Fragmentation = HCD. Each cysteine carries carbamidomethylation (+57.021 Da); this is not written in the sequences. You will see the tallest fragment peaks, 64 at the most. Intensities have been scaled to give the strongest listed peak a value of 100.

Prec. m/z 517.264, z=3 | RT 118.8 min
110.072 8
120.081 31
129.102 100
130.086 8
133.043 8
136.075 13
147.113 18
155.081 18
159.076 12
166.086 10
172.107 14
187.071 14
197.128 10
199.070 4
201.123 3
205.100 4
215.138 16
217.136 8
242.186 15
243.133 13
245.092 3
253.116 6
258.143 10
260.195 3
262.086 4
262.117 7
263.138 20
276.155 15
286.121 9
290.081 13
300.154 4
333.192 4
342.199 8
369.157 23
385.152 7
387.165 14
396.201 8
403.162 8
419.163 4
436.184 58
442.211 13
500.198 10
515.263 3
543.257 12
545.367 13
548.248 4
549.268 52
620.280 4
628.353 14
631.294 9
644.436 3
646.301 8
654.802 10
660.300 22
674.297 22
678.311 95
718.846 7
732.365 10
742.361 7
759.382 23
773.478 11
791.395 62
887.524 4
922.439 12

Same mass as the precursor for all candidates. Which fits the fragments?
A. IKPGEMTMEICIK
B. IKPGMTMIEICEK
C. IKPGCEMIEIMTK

Which one? B, IKPGMTMIEICEK.

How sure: 99%
Assignments: 129.102 (y1-H2O); 130.086 (y1-NH3); 133.043 (immonium C(cam)); 147.113 (y1); 155.081 (int(PG)); 215.138 (int(IE-CO)); 242.186 (b2); 243.133 (int(IE)); 258.143 (y2-H2O); 262.086 (int(CE-CO)); 276.155 (y2); 286.121 (int(PGM)); 290.081 (int(CE)); 385.152 (int(EIC-H2O)); 396.201 (y6²⁺); 403.162 (int(EIC)); 419.163 (y3-NH3); 436.184 (y3); 549.268 (y4); 628.353 (b6); 631.294 (int(PGMTMI)); 654.802 (y11²⁺); 660.300 (y5-H2O); 678.311 (y5); 718.846 (y12²⁺); 742.361 (b7-NH3); 759.382 (b7); 791.395 (y6); 922.439 (y7)